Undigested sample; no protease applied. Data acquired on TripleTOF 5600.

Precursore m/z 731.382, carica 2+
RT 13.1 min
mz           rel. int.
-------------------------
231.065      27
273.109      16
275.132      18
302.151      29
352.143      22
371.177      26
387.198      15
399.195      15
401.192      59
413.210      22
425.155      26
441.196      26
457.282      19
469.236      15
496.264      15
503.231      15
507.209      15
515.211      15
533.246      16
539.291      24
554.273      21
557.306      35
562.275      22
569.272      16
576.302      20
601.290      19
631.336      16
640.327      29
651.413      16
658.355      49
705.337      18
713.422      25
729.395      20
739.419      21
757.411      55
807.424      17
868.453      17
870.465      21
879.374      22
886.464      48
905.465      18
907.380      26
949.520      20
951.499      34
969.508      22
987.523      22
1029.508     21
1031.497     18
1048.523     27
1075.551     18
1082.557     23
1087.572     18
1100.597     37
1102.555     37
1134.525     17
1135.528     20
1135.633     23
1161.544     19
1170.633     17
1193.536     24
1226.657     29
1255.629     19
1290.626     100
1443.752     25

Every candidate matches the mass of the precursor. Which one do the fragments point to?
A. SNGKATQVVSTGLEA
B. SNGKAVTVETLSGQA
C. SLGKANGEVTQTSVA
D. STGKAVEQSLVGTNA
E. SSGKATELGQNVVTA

SNGKAVTVETLSGQA, option B.

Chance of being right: 99%
Ions assigned: y3 275.132 | y6 576.302 | y7 705.337 | y9 905.465 | y11 1075.551 | b4 387.198 | b6 557.306 | b7 658.355 | b8 757.411 | b9 886.464 | b10 987.523 | b11 1100.597 | b5-NH3 441.196 | b6-H2O 539.291 | b7-H2O 640.327 | b8-H2O 739.419 | b9-H2O 868.453 | b10-H2O 969.508 | b11-H2O 1082.557 | b12-NH3 1170.633 | b13-H2O 1226.657